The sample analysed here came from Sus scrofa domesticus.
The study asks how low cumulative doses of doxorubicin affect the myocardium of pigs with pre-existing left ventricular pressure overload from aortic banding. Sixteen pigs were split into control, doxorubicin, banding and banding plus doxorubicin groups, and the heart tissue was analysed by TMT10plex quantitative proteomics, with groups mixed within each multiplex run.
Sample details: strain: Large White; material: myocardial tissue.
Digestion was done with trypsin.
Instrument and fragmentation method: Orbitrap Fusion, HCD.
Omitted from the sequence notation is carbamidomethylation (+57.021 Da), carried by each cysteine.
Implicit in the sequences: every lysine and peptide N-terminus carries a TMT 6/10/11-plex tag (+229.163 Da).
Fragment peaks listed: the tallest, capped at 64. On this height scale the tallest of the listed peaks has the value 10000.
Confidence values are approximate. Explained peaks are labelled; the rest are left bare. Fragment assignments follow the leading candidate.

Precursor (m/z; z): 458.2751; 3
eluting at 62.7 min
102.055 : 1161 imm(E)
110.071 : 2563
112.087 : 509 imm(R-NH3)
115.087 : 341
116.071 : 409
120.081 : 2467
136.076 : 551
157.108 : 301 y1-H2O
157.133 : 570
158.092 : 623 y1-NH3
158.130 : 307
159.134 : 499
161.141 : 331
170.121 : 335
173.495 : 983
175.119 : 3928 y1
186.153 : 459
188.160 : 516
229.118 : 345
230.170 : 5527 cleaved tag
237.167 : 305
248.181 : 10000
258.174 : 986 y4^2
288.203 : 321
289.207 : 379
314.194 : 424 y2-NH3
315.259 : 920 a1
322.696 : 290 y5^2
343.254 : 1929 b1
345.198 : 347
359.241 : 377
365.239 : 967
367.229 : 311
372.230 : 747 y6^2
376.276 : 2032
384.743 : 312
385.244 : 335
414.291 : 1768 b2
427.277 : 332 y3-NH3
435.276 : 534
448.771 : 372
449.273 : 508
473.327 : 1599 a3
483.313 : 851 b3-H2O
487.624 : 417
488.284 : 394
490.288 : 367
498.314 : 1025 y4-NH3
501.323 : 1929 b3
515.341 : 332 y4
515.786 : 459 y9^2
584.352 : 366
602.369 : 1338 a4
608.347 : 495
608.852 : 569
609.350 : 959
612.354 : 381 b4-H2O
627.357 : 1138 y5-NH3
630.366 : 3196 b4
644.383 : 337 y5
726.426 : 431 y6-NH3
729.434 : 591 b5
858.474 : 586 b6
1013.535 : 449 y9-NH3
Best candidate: LASEVEALRR
P(correct): 99%
Chemical formula: C56[13C]4H106N17[15N]O18
Intensity explained: 52%
Backbone bonds with an ion: 7 of 9
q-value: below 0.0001
Precursor neutral mass: 1371.803 Da
Stretches of unproven order: A7-R9